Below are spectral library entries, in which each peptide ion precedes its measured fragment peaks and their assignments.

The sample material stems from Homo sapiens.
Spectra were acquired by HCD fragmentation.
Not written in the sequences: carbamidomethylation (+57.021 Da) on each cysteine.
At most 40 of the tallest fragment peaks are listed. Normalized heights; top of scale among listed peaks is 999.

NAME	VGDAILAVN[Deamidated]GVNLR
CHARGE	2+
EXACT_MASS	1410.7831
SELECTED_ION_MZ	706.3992
          mz    intensity   assignment
     110.071           96
     129.102           90          a_2
     157.134           72   int(AI-28)
     175.119          122          y_1
     185.128          102      int(AI)
     197.128           97
     244.092          219     int(GDA)
     261.156           66
     272.124          332          b_3
     298.139           70
     298.212           83     int(AIL)
     311.172          103
     315.166          165          a_4
     329.183          121
     340.188          110
     343.161          365          b_4
     357.176          271    int(GDAI)
     410.239           84
     411.223          277
     428.254          205          a_5
     438.236           73       b_5-18
     452.250           69
     456.247          152          b_5
     465.247           67
     524.307           74
     558.336          999          y_5
     592.255           85
     656.342           94       y_6-17
     673.362          644          y_6
     766.346           80
     772.432          579          y_7
     820.432           71
     843.470          687          y_8
     902.521           86
     929.412           73
     955.567           72
     956.551          734          y_9
    1000.448           65
    1069.644          136         y_10
    1097.505           98
Match confidence: near certain

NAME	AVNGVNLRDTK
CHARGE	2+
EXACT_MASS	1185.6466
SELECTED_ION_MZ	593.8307
          mz    intensity   assignment
     129.102          528       y_1-18
     130.086          132       y_1-17
     136.076          158
     143.118          999          a_2
     147.113          248          y_1
     171.113          370          b_2
     172.072          155      int(NG)
     223.107          224
     226.119          193
     230.150          223       y_2-18
     248.160          926          y_2
     271.140          262     int(VNG)
     285.010          244
     299.136          134
     342.178          254          b_4
     355.070          401
     500.267          123   y_9-17(2+)
     508.779          363      y_9(2+)
     519.288          133          y_4
     558.336          170
     575.294          129
     576.277          427
     618.319          141
     632.371          178          y_5
     655.353          134
     672.375          219
     707.351          140
     729.388          173       y_6-17
     746.415          978          y_6
     769.396          413
     771.440          122
     820.430          117
     821.438          213
     845.485          228          y_7
     867.509          124
     888.454          164
     902.504          689          y_8
     939.502          868          b_9
     999.530          258       y_9-17
    1016.547          935          y_9
Match confidence: near certain

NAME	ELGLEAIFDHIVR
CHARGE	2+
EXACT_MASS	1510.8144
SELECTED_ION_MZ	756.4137
          mz    intensity   assignment
     143.118          114   int(LG-28)
     171.113           95      int(LG)
     175.119          103          y_1
     197.128          132
     215.139          514          a_2
     225.123          296       b_2-18
     243.133          230          b_2
     254.149          108
     259.091          103
     274.186          104          y_2
     300.155          417          b_3
     367.233          217
     371.192          144    int(GLEA)
     372.181           97
     385.245          170          a_4
     395.226          161       b_4-18
     413.240           98          b_4
     484.273           52
     485.777           53      y_8(2+)
     524.267          115       b_5-18
     524.333          628          y_4
     550.299           57      y_9(2+)
     595.306          110       b_6-18
     613.316          162          b_6
     635.350          212     y_11(2+)
     639.354          300          y_5
     711.920          107
     712.417          125
     738.898           51
     747.409          326 parent-18(2+)
     767.441          101
     786.422          999          y_6
     899.511          549          y_7
     970.545          758          y_8
     972.539           79
    1081.573           88       y_9-18
    1099.587          809          y_9
    1212.664          102         y_10
    1269.693          350         y_11
    1423.828           95
Match confidence: near certain

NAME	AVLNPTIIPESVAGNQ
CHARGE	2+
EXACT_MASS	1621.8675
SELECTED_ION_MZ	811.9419
          mz    intensity   assignment
     130.050          112       y_1-17
     143.118          112          a_2
     147.076          342          y_1
     171.113          184          b_2
     227.102          109      int(PE)
     228.134          134      int(LN)
     244.092          174       y_2-17
     261.119          229          y_2
     284.195          141          b_3
     295.138          120
     296.122           59  int(PES-18)
     314.133          150     int(PES)
     318.139          122          y_3
     372.149          155       y_4-17
     383.227          133
     389.179          210          y_4
     397.280           61
     398.241          200          b_4
     408.222          124
     413.202          101    int(PESV)
     425.274          123    int(PTII)
     482.294           61
     484.237          125   int(PESVA)
     496.310           63
     579.314          102       b_6-17
     595.380          189
     596.335          115          b_6
     597.328          158
     655.304          105
     674.384          149
     681.428           60          a_7
     691.410          259       b_7-18
     692.402          205       b_7-17
     709.426          336          b_7
     784.351          262       y_8-17
     801.373          999          y_8
     804.497          104       b_8-18
     822.511          261          b_8
     897.441           97       y_9-17
     914.458          569          y_9
Match confidence: near certain

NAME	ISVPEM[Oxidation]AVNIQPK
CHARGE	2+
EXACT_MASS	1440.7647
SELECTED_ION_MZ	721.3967
          mz    intensity   assignment
     110.073          116
     129.105          321       y_1-18
     136.078          101
     147.115          294          y_1
     169.100          125
     173.131           98          a_2
     175.122          278
     183.115          285       b_2-18
     199.111          311   int(PE-28)
     201.127          541          b_2
     226.158          114       y_2-18
     227.106          474      int(PE)
     240.137           88
     244.169          999          y_2
     282.185          349       b_3-18
     354.217           83       y_3-18
     355.203          105       y_3-17
     369.230          130
     374.145          276 int(PEM[Oxidation])
     445.183           95 int(PEM[Oxidation]A)
     481.235           97
     571.808          815     y_10(2+)
     599.361          297          y_5
     602.357          498
     604.373          117
     658.298          117 int(PEM[Oxidation]AVN)
     698.420          117          y_6
     769.465          256          y_7
     771.386           85
     852.510           94       y_8-64
     881.410           89
     899.434          157
     916.499          384          y_8
     938.561          494
    1018.620          266
    1046.558           99
    1078.598          414      y_10-64
    1106.646          351
    1142.597          811         y_10
    1317.538           84
Match confidence: near certain